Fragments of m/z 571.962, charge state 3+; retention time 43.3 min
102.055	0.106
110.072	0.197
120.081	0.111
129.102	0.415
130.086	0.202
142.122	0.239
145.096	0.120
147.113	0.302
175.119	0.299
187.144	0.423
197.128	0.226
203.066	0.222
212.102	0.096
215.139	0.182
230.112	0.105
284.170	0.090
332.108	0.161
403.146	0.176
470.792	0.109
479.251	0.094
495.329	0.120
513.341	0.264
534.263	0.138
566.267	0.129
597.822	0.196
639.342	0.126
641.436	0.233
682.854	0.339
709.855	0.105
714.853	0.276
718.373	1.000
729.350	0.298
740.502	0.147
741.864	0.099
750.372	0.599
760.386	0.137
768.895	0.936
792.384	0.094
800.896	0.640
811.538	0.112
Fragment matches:
- immonium E, 102.06
- immonium H, 110.07
- y1, 175.12
- a2, 187.14
- b2-H2O, 197.13
- b2, 215.14
- y13^3, 534.26
- y9^2, 597.82
- y11-CH4SO^2, 682.85
- y11^2, 714.85
- y12-CH4SO^2, 718.37
- y12-NH3^2, 741.86
- y12^2, 750.37
- y13-CH4SO^2, 768.90
- y13-NH3^2, 792.38
- y13^2, 800.90
Putative peptide: ITASM(ox)AH(cam)NREELLR
Reliability: 0.25
Competing matches: n/a
Measured neutral mass: 1712.864 Da

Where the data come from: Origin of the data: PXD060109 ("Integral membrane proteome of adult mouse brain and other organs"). The biological material was derived from Mus musculus. Experimental condition: genotype: wild type; material: lung; extract: integral membrane fraction (carbonate-extracted); time: adult. Protease for the digest: trypsin.